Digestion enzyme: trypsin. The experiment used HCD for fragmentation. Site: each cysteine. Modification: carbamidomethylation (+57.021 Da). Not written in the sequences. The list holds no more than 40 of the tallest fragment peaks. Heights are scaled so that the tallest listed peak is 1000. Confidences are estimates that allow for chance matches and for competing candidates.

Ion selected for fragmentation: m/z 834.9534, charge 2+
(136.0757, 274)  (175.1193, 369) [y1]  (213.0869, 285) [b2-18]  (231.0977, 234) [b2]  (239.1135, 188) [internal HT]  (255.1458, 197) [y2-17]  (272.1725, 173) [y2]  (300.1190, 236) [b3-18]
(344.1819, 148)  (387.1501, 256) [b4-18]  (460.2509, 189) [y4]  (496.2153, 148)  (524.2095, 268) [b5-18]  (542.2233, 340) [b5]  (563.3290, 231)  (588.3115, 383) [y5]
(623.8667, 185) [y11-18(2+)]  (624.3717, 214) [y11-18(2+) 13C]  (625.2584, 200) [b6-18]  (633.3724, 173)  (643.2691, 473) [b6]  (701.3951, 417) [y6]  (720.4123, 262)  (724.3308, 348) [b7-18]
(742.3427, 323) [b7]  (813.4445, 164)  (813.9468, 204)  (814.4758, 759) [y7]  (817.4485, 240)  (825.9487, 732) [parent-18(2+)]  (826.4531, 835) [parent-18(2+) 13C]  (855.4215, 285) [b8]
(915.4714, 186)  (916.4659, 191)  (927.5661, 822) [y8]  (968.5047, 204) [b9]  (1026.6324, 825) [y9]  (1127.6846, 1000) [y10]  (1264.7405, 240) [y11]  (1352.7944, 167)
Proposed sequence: (+42.01)-STSSHTVLLIQTSPR (99%)
Mods: acetylation on the N-terminus
Precursor mass error: +4.8 ppm
Explained intensity: 82%
Bonds covered: 11 of 14
Order taken from the database: S1-T2, T12-S13